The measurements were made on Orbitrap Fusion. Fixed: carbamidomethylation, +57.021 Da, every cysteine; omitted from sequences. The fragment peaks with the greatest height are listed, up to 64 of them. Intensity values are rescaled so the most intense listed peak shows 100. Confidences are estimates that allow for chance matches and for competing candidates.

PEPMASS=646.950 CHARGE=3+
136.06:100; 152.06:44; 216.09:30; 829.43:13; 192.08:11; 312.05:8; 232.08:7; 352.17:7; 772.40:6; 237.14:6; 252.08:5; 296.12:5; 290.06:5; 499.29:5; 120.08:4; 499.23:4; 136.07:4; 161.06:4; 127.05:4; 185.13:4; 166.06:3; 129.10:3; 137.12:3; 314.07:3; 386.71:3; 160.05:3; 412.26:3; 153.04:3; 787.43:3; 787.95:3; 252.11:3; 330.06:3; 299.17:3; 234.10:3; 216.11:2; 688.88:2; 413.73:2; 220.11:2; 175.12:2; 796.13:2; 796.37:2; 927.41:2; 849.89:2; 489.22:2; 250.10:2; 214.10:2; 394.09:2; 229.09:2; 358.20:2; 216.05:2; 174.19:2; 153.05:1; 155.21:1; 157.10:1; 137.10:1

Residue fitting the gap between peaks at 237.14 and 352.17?
Gap: 115.03 | Match: aspartate (D) | Residue mass: 115.03

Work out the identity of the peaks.
120.08 [imm. F]; 185.13 [y1]; 237.14 [b2]; 299.17 [y2]; 352.17 [b3]; 358.20 [y6-H3PO4^2+]; 386.71 [y7-H3PO4^2+]; 412.26 [y3]; 499.23 [b4]; 499.29 [y4]; 772.40 [y7-H3PO4]; 829.43 [y8-H3PO4]; 927.41 [y8]

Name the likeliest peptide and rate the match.
VHDFPSGNGTGGS(ph)FSLNR(+10) (0.95); else VHDFPSGNGTGGSFS(ph)LNR(+10) (0.05)
The doubt is over which residue is modified.

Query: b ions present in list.
b2, b3 and b4.

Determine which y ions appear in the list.
y1, y2, y3, y4 and y8.

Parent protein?
E3 ubiquitin-protein ligase TRIP12 (TRIP12, Q14669), residues 1236 to 1253.